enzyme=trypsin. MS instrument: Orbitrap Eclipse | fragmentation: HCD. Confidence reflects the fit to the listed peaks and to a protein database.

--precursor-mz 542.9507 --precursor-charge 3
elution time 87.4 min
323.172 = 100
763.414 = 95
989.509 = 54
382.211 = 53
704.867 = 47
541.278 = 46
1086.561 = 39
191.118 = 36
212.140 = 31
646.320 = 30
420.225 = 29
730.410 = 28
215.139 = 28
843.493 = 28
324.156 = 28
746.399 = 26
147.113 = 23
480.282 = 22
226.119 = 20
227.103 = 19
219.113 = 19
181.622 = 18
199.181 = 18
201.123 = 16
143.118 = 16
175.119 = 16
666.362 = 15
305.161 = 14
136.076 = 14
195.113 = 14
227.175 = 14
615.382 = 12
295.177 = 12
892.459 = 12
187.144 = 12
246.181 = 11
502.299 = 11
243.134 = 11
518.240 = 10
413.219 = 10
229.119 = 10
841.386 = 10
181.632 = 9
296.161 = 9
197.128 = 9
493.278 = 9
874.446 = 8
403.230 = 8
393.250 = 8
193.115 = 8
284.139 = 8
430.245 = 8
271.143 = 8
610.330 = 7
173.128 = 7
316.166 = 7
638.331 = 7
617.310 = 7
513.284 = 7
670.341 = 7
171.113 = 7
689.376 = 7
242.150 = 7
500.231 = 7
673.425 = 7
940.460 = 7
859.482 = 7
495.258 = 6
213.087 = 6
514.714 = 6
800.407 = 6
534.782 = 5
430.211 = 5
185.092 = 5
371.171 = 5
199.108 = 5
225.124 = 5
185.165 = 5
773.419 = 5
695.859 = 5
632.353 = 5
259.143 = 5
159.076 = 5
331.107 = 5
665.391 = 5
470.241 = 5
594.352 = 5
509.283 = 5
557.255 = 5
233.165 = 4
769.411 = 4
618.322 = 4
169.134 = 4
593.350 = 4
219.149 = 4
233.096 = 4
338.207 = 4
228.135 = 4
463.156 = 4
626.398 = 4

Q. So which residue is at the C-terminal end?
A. That is lysine (K).

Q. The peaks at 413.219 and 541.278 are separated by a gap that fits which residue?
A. The step is 128.059; glutamine (Q) has residue mass 128.059 and matches it.

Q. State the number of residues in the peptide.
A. 14 amino acid residues.

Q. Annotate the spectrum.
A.
147.113 y1
246.181 y2
393.250 y3
197.128 y3++
480.282 y4
666.362 y5
763.414 y6
382.211 y6++
892.459 y7
989.509 y8
495.258 y8++
1086.561 y9
704.867 y12++
219.113 b2
316.166 b3
413.219 b4
541.278 b5
638.331 b6
874.446 y7-H2O
534.782 y9-H2O++
695.859 y12-H2O++
191.118 a2
513.284 a5
323.172 int PPQ
324.156 int PPE
371.171 int PWS
420.225 int PPQP
518.240 int PWSF
617.310 int PWSFV
646.320 int PPQPPE

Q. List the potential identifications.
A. FAPPQPPEPWSFVK
Assignment confidence: confident

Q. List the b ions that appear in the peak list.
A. b2, b3, b4, b5 and b6.